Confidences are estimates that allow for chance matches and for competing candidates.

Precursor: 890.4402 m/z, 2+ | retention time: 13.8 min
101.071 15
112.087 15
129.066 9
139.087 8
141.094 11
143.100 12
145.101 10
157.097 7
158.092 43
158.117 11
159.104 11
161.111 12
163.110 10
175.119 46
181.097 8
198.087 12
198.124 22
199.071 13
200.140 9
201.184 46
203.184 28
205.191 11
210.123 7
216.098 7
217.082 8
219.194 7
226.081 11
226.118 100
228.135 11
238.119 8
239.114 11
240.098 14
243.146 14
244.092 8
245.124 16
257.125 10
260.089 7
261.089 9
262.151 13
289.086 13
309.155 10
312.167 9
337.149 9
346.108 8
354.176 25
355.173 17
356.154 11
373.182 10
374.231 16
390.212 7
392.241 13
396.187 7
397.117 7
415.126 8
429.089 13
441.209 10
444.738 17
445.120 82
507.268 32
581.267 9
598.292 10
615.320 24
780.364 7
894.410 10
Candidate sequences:
  [+304.2054]-SDGSENLGTPQQSR (secure, 99%)
Formula: C64[13C]7H118N23[15N]O29 | Theoretical neutral mass: 1778.8702 Da | Precursor error: -2.4 ppm | Explained intensity: 30% | Measured neutral mass: 1778.866 Da | Residues whose order the peaks leave open: G3-E5, L7-T9, P10-Q11
Matched peaks: Q immonium 101.071, R-17 immonium 112.087, y1-17 158.092, y1 175.119, y2-17 245.124, int. DGS 260.089, y2 262.151, int. PQQ 354.176, y3-17 373.182, y3 390.212, b1 392.241, int. PQQS 441.209, b2 507.268, y5-17 598.292, y5 615.320, b5 780.364, b6 894.410

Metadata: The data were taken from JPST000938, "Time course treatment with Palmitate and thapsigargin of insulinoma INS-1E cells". Species sampled: Rattus rattus. Sample conditions: material: INS-1E insulinoma cells; strain: INS-1E. The peptides come from proteins digested with trypsin. Which instrument and fragmentation? LTQ Orbitrap Velos and HCD.